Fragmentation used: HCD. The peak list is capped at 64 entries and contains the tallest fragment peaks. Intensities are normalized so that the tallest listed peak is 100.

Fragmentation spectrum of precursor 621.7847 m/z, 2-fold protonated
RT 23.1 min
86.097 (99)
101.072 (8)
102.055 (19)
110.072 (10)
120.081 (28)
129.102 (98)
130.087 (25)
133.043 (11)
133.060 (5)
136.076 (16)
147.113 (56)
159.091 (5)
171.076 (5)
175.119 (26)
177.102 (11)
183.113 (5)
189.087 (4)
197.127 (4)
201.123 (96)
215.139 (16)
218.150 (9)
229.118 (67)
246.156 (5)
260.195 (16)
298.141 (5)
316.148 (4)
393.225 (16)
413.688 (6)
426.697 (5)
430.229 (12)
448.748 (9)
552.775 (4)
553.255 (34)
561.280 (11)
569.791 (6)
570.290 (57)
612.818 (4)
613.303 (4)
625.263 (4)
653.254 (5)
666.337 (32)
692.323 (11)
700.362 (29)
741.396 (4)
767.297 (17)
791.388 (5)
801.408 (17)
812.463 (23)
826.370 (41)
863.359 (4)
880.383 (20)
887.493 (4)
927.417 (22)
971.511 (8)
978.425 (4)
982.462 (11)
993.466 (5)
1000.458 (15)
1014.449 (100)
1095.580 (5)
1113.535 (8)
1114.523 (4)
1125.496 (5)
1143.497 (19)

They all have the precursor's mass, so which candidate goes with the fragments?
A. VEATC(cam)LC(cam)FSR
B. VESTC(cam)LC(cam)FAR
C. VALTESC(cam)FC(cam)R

The answer is B. Number of matched b and y ions: 4 for A, 12 for B and 2 for C.

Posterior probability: 99%
Annotation: y1 = 175.119 | y2 = 246.156 | y3 = 393.225 | y4 = 553.255 | y5 = 666.337 | y6 = 826.370 | y6^2 = 413.688 | y7 = 927.417 | y8 = 1014.449 | y9 = 1143.497 | b2 = 229.118 | b3 = 316.148 | b3-H2O = 298.141 | a2 = 201.123 | int. ST-H2O = 171.076 | int. ST = 189.087 | L/I immonium = 86.097 | E immonium = 102.055 | F immonium = 120.081 | C(cam) immonium = 133.043